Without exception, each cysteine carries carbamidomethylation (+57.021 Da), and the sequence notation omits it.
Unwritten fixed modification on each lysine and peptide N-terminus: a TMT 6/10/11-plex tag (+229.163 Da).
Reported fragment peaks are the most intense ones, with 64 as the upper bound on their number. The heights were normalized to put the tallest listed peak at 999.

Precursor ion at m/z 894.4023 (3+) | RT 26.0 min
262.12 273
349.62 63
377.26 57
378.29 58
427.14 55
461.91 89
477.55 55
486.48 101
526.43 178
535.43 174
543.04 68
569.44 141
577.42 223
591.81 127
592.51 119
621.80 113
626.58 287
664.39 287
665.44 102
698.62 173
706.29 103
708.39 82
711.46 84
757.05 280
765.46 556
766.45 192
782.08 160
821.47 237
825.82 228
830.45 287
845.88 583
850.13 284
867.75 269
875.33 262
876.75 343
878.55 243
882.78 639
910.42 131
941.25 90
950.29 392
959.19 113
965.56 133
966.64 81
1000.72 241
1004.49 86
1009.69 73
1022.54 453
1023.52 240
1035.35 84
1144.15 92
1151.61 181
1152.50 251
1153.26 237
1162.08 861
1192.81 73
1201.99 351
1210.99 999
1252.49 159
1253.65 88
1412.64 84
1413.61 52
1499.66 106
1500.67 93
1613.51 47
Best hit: RNS(ph)EGSELSCTEGSLTSSLDSR (confidence 98%)
Modifications: phosphorylation on S3
Intensity explained: 53%
Backbone bonds with an ion: 12 of 21
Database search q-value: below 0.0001
Taxon: Homo sapiens
Order not shown by the fragments: R1-G5, S6-E7, S9-T11, S18-L19, S21-R22
Peak labels:
y(2)	262.12
b(4)-H3PO4^2	349.62
y(3)	377.26
b(5)-H3PO4^2	378.29
b(5)^2	427.14
b(7)-H3PO4^2	486.48
b(7)^2	535.43
b(8)-H3PO4^2	543.04
b(3)-H3PO4	569.44
y(5)	577.42
b(8)^2	591.81
y(6)	664.39
y(6) iso1	665.44
b(11)-H2O^2	757.05
y(7)	765.46
y(7) iso1	766.45
b(12)-H2O^2	821.47
b(12)^2	830.45
b(13)-H2O^2	850.13
y(8)	878.55
b(15)^2	959.19
y(9)	965.56
y(9) iso1	966.64
b(16)-H2O^2	1000.72
b(16)^2	1009.69
y(10)	1022.54
y(10) iso1	1023.52
b(19)-H2O^2	1144.15
y(11)	1151.61
b(20)-H2O^2 or b(20)-NH3^2	1201.99
b(20)^2	1210.99
y(13) or b(10)-NH3	1412.64
y(14)	1499.66
y(14) iso1	1500.67

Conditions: Sample organism: Homo sapiens. The study asks which protein expression and phosphorylation changes follow microtubule depolymerization by vincristine in G1-phase primary acute lymphoblastic leukemia cells. Elutriated G1 cells were treated with vehicle or vincristine for 12 h, with or without palbociclib pretreatment to block death induction, in biological triplicate and measured by TMT-multiplexed phosphoproteomics and total proteomics. Sample conditions: strain: ALL-5 primary acute lymphoblastic leukemia cells; material: cells (G1 phase, elutriated); health: acute lymphoblastic leukemia; medium: Iscove's Modified Dulbecco's Medium with supplements; extract: phosphopeptide enriched (TiO2 and Fe-NTA). Enzymatic digestion was performed using trypsin. Data acquired on Orbitrap Fusion Lumos. The fragment scans are low resolution (about ±0.5 m/z).